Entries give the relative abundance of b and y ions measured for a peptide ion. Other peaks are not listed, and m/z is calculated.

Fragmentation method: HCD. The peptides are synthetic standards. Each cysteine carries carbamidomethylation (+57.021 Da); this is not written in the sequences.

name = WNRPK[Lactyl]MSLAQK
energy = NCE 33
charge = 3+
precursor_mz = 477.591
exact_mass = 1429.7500
| m/z (Th) | abundance | label |
| :--- | :--- | :--- |
| 147.113 | 100 | y1 |
| 275.171 | 34 | y2 |
| 346.208 | 48 | y3 |
| 459.293 | 13 | y4 |
| 546.325 | 30 | y5 |
| 554.283 | 11 | b4 |
| 565.821 | 15 | y9(2+) |
| 622.843 | 85 | y10(2+) |
| 677.365 | 12 | y6 |
//

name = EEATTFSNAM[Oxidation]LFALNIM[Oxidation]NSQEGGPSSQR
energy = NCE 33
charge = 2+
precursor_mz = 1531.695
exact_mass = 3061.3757
| m/z (Th) | abundance | label |
| :--- | :--- | :--- |
| 175.119 | 62 | y1 |
| 390.210 | 37 | y3 |
| 574.294 | 68 | y5 |
| 631.316 | 38 | y6 |
| 688.337 | 100 | y7 |
| 817.380 | 50 | y8 |
| 817.384 | 50 | y15(2+) |
| 951.405 | 20 | b9 |
| 1032.470 | 33 | y10 |
| 1146.513 | 30 | y11 |
| 1293.549 | 24 | y12 |
| 1704.797 | 20 | y16 |
//

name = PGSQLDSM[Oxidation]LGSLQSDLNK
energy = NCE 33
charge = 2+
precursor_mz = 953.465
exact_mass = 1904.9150
| m/z (Th) | abundance | label |
| :--- | :--- | :--- |
| 147.113 | 60 | y1 |
| 155.081 | 40 | b2 |
| 242.114 | 40 | b3 |
| 261.156 | 77 | y2 |
| 370.172 | 99 | b4 |
| 374.240 | 31 | y3 |
| 483.256 | 62 | b5 |
| 489.267 | 23 | y4 |
| 576.299 | 82 | y5 |
| 598.283 | 91 | b6 |
| 704.357 | 56 | y6 |
| 817.441 | 22 | y7 |
| 832.351 | 22 | b8 |
| 904.473 | 26 | y8 |
| 961.495 | 100 | y9 |
| 1074.579 | 49 | y10 |
| 1089.488 | 16 | b11 |
| 1202.572 | 22 | b12 |
| 1308.646 | 40 | y12 |
| 1423.673 | 62 | y13 |
//

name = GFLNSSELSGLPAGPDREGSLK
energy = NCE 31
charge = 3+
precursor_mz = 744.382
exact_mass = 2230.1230
| m/z (Th) | abundance | label |
| :--- | :--- | :--- |
| 147.113 | 73 | y1 |
| 205.097 | 90 | b2 |
| 260.197 | 19 | y2 |
| 318.181 | 43 | b3 |
| 347.229 | 3 | y3 |
| 432.224 | 22 | b4 |
| 519.256 | 20 | b5 |
| 563.796 | 82 | y11(2+) |
| 606.288 | 10 | b6 |
| 620.338 | 22 | y12(2+) |
| 648.849 | 11 | y13(2+) |
| 692.365 | 52 | y14(2+) |
| 748.907 | 24 | y15(2+) |
| 813.428 | 37 | y16(2+) |
| 856.944 | 9 | y17(2+) |
| 900.460 | 37 | y18(2+) |
| 901.474 | 100 | y8 |
| 914.447 | 22 | b18(2+) |
| 957.482 | 59 | y19(2+) |
| 1014.024 | 38 | y20(2+) |
| 1029.532 | 13 | y10 |
| 1126.585 | 79 | y11 |
| 1273.642 | 2 | b13 |
| 1383.723 | 7 | y14 |
| 1496.807 | 5 | y15 |
//

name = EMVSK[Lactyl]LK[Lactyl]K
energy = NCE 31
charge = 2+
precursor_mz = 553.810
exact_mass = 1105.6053
| m/z (Th) | abundance | label |
| :--- | :--- | :--- |
| 147.113 | 51 | y1 |
| 261.090 | 29 | b2 |
| 330.718 | 7 | y4(2+) |
| 347.229 | 36 | y2 |
| 360.159 | 3 | b3 |
| 374.234 | 27 | y5(2+) |
| 423.768 | 13 | y6(2+) |
| 460.313 | 44 | y3 |
| 480.757 | 1 | b7(2+) |
| 660.429 | 30 | y4 |
| 747.461 | 100 | y5 |
| 846.529 | 53 | y6 |
| 960.507 | 2 | b7 |
| 977.570 | 3 | y7 |
//

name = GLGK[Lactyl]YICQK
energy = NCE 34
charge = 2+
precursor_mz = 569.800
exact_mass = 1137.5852
| m/z (Th) | abundance | label |
| :--- | :--- | :--- |
| 147.113 | 100 | y1 |
| 171.113 | 77 | b2 |
| 228.134 | 40 | b3 |
| 275.171 | 36 | y2 |
| 968.487 | 22 | y7 |
//

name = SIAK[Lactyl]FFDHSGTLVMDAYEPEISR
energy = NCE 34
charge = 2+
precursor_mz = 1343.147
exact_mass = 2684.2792
| m/z (Th) | abundance | label |
| :--- | :--- | :--- |
| 175.119 | 22 | y1 |
| 201.123 | 20 | b2 |
| 262.151 | 14 | y2 |
| 272.160 | 39 | b3 |
| 375.235 | 18 | y3 |
| 472.277 | 26 | b4 |
| 601.330 | 100 | y5 |
| 730.373 | 16 | y6 |
| 893.436 | 18 | y7 |
| 902.930 | 7 | y16(2+) |
| 964.473 | 82 | y8 |
| 1018.499 | 13 | b8 |
| 1079.500 | 17 | y9 |
| 1105.531 | 9 | b9 |
| 1107.512 | 9 | y19(2+) |
| 1210.541 | 46 | y10 |
| 1309.609 | 21 | y11 |
| 1422.693 | 17 | y12 |
| 1475.753 | 9 | b13 |
| 1580.762 | 32 | y14 |
| 1667.795 | 41 | y15 |
| 1721.820 | 7 | b15 |
| 1804.853 | 12 | y16 |
| 1919.880 | 10 | y17 |
//

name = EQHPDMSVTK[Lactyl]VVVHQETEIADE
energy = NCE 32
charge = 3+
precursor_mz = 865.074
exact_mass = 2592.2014
| m/z (Th) | abundance | label |
| :--- | :--- | :--- |
| 148.060 | 83 | y1 |
| 258.108 | 15 | b2 |
| 263.087 | 100 | y2 |
| 334.124 | 23 | y3 |
| 395.167 | 71 | b3 |
| 413.163 | 2 | b7(2+) |
| 447.209 | 14 | y4 |
| 607.247 | 3 | b5 |
| 613.280 | 5 | b10(2+) |
| 738.288 | 1 | b6 |
| 830.412 | 18 | b14(2+) |
| 894.441 | 15 | b15(2+) |
| 958.962 | 9 | b16(2+) |
| 1009.486 | 8 | b17(2+) |
| 1025.436 | 6 | b9 |
| 1074.007 | 54 | b18(2+) |
| 1130.549 | 26 | b19(2+) |
| 1166.068 | 2 | b20(2+) |
| 1223.581 | 5 | b21(2+) |
| 1225.552 | 1 | b10 |
| 1324.620 | 7 | b11 |
| 1423.689 | 10 | b12 |
| 1522.757 | 12 | b13 |
| 1659.816 | 1 | b14 |
//

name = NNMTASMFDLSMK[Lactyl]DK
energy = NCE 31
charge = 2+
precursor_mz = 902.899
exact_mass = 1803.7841
| m/z (Th) | abundance | label |
| :--- | :--- | :--- |
| 147.113 | 17 | y1 |
| 229.093 | 100 | b2 |
| 262.140 | 13 | y2 |
| 360.134 | 21 | b3 |
| 461.181 | 11 | b4 |
| 462.256 | 23 | y3 |
| 532.218 | 2 | b5 |
| 593.296 | 27 | y4 |
| 593.778 | 2 | y9(2+) |
| 619.250 | 4 | b6 |
| 680.328 | 30 | y5 |
| 793.412 | 23 | y6 |
| 908.439 | 20 | y7 |
| 1055.508 | 37 | y8 |
| 1186.548 | 15 | y9 |
| 1273.580 | 35 | y10 |
| 1344.617 | 13 | y11 |
| 1445.665 | 18 | y12 |
| 1576.706 | 6 | y13 |
//

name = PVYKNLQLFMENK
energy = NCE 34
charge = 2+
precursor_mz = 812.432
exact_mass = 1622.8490
| m/z (Th) | abundance | label |
| :--- | :--- | :--- |
| 147.113 | 48 | y1 |
| 197.128 | 36 | b2 |
| 261.156 | 100 | y2 |
| 390.198 | 30 | y3 |
| 521.239 | 92 | y4 |
| 668.307 | 93 | y5 |
| 781.391 | 47 | y6 |
| 909.450 | 29 | y7 |
| 1022.534 | 47 | y8 |
| 1136.577 | 92 | y9 |
//